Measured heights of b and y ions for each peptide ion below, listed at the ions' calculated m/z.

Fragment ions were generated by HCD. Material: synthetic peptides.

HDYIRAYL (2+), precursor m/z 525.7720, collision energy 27
132.102 45 y(1)
253.093 513 b(2)
265.124 15 b(4)^2
295.165 18 y(2)
343.174 33 b(5)^2
378.693 42 b(6)^2
416.156 56 b(3)
460.225 236 b(7)^2
522.303 71 y(4)
529.241 30 b(4)
635.388 123 y(5)
685.342 21 b(5)
756.379 21 b(6)
798.451 676 y(6)
913.478 999 y(7)
919.442 41 b(7)

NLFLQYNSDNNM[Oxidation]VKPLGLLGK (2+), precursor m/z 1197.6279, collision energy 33
147.113 24 y(1)
204.134 143 y(2)
228.134 452 b(2)
317.218 199 y(3)
375.203 999 b(3)
430.302 47 y(4)
487.324 196 y(5)
488.287 153 b(4)
600.408 42 y(6)
616.345 63 b(5)
697.461 759 y(7)
779.409 57 b(6)
825.556 253 y(8)
924.624 58 y(9)
1010.530 33 y(18)^2
1071.659 23 y(10)
1084.064 18 y(19)^2
1185.702 34 y(11)
1299.745 47 y(12)
1414.772 35 y(13)
1501.804 45 y(14)
1615.847 72 y(15)
1778.911 38 y(16)
1907.932 22 b(16)

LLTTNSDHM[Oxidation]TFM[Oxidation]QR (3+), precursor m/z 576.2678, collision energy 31
175.119 78 y(1)
227.175 353 b(2)
303.178 36 y(2)
450.213 47 y(3)
491.715 153 y(7)^2
549.229 47 y(8)^2
592.745 139 y(9)^2
597.281 99 y(4)
649.766 246 y(10)^2
698.329 163 y(5)
700.290 326 y(11)^2
750.814 999 y(12)^2
807.356 164 y(13)^2
845.364 103 y(6)
982.423 49 y(7)

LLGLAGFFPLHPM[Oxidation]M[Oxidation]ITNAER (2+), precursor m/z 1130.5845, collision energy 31
175.119 335 y(1)
227.175 117 b(2)
284.197 601 b(3)
468.318 107 b(5)
525.340 137 b(6)
590.289 171 y(5)
672.408 429 b(7)
703.373 102 y(6)
721.350 738 y(12)^2
794.884 355 y(13)^2
819.476 423 b(8)
896.929 406 y(15)^2
1017.500 126 y(18)^2
1094.497 989 y(9)
1166.672 999 b(11)
1231.556 98 y(10)
1441.693 738 y(12)
1588.761 126 y(13)

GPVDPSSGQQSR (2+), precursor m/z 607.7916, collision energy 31
155.081 330 b(2)
175.119 45 y(1)
254.150 143 b(3)
262.151 17 y(2)
369.177 434 b(4)
390.210 20 y(3)
423.707 174 y(8)^2
481.220 79 y(9)^2
518.268 24 y(4)
575.290 68 y(5)
579.281 60 y(11)^2
662.322 83 y(6)
749.354 77 y(7)
846.406 999 y(8)
961.433 401 y(9)
1060.502 96 y(10)

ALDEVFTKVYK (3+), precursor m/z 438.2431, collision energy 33
147.113 999 y(1)
185.128 359 b(2)
310.176 373 y(2)
393.231 84 y(6)^2
409.245 262 y(3)
442.766 192 y(7)^2
537.340 218 y(4)
564.800 222 y(9)^2
638.387 484 y(5)
785.456 917 y(6)
884.524 327 y(7)